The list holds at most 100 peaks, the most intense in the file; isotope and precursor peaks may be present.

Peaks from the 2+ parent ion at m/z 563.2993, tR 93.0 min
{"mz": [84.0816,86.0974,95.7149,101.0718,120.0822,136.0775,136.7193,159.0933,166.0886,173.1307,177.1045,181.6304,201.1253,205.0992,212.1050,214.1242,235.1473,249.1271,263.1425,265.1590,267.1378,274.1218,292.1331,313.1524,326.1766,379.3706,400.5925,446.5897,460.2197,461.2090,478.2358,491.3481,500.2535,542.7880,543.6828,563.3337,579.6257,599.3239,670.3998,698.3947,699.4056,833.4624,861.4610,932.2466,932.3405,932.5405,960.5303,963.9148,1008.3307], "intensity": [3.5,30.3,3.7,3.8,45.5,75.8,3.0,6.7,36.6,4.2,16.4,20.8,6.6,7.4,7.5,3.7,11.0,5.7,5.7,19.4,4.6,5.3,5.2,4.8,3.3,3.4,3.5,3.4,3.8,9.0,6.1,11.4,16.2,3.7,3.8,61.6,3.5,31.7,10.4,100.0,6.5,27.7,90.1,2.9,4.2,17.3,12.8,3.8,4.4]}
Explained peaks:
Imm-L/I	86.0974
Imm-F	120.0822
Imm-Y	136.0775
y1+	166.0886
VY-CO internal	235.1473
VY internal	263.1425
y2+	265.1590
b4+	500.2535
b5+	599.3239
a6+	670.3998
b6+	698.3947
a7+	833.4624
b7+	861.4610
a8+	932.5405
b8+	960.5303
Putative peptide: RIDDVVYVF 99%
Calculated mass: 1124.5866 Da | Precursor mass error: -2.3 ppm | Bonds covered: 5 of 8 | Protein match: Pentatricopeptide repeat-containing protein At5g46580, chloroplastic (At5g46580, Q9LS25) | Protein's organism: Arabidopsis thaliana | Residues the ladder does not order: R1-D4

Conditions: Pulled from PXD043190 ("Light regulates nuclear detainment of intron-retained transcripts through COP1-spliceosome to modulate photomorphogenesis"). Sample species: Arabidopsis thaliana. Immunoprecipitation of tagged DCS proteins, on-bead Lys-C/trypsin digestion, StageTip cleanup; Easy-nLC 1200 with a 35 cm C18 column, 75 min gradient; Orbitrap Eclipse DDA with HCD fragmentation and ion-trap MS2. Recorded for this sample: genotype: DCS1 overexpression (YFP tag); treatment: immunoprecipitation bait DCS1 (YFP tag). Proteins were digested with trypsin. Fragmentation | HCD.